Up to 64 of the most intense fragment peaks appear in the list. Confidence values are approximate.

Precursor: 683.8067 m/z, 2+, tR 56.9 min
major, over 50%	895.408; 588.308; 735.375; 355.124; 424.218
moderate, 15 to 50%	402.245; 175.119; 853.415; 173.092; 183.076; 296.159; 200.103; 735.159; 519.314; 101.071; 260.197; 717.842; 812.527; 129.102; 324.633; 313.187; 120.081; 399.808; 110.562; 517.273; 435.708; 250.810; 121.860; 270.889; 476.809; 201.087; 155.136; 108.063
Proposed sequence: EAGDVC(cam)FADVQR
Match confidence: 99%
Could also be: none in contention
Formula: C56H87N17O21S
Precursor mass error: +0.4 ppm
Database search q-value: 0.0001
Source protein: Serine/arginine-rich splicing factor 9 (SRSF9, A0A671XML5)
Interpreted peaks:
- Q immonium, 101.071
- F immonium, 120.081
- a2, 173.092
- y1, 175.119
- b2-18, 183.076
- b2, 201.087
- b4-18, 355.124
- y3, 402.245
- y4, 517.273
- y5, 588.308
- y6, 735.375
- y7, 895.408

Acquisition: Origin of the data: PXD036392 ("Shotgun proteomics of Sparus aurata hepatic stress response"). The specimen is from Sparus aurata. The sample: material: liver; trial: overcrowding; time: 54 days. The protease here was trypsin. Source instrument: Q Exactive.